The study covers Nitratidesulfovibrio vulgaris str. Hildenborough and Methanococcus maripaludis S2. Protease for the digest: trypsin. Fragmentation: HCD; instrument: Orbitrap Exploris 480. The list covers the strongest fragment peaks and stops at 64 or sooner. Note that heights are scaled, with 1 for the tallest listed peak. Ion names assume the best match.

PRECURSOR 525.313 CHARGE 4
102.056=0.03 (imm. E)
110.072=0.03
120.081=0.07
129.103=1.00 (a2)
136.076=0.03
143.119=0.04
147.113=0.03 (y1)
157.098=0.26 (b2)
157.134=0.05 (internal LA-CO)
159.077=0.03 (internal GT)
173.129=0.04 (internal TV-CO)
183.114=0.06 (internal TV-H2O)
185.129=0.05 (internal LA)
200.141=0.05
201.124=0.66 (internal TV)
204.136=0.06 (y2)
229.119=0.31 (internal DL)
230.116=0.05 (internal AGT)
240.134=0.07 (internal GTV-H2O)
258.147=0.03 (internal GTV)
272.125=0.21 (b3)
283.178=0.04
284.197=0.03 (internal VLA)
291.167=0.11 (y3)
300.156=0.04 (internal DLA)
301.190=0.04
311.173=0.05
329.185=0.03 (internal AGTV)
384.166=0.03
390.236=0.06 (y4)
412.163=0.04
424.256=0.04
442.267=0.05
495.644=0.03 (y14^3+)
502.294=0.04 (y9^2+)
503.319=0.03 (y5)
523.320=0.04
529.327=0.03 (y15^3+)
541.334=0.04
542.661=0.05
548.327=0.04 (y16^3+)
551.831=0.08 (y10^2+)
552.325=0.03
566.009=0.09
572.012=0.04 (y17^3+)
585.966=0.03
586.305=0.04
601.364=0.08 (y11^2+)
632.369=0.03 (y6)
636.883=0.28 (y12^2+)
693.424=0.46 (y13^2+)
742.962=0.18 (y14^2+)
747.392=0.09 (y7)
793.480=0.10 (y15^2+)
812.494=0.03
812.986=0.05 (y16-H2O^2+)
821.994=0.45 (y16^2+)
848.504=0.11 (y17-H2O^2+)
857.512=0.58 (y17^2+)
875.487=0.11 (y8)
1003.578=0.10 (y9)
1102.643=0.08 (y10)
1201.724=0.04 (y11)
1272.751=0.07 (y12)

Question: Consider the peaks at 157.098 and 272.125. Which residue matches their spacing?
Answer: It works out to 115.027, which fits aspartate (D) (residue mass 115.027).

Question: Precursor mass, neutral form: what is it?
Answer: That works out to 2097.223 Da: (m/z − 1.00728) × 4.

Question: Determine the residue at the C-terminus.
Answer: Lysine, K.

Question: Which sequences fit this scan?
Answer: GVDLAGTVLAVVKKDEIVSGK
Match confidence: 99%

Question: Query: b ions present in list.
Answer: b2 and b3.

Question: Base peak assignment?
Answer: What appears at m/z 129.103 is a2, namely the first 2 residues (GV), charge 1+, minus CO.

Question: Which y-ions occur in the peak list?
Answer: y1, y2, y3, y4, y5, y6, y7, y8, y9, y10, y11, y12, y13, y14, y15, y16 and y17.

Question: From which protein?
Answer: Phosphoribosylformylglycinamidine cyclo-ligase (purM, Q6LXU3, Methanococcus maripaludis), residues 144 to 164.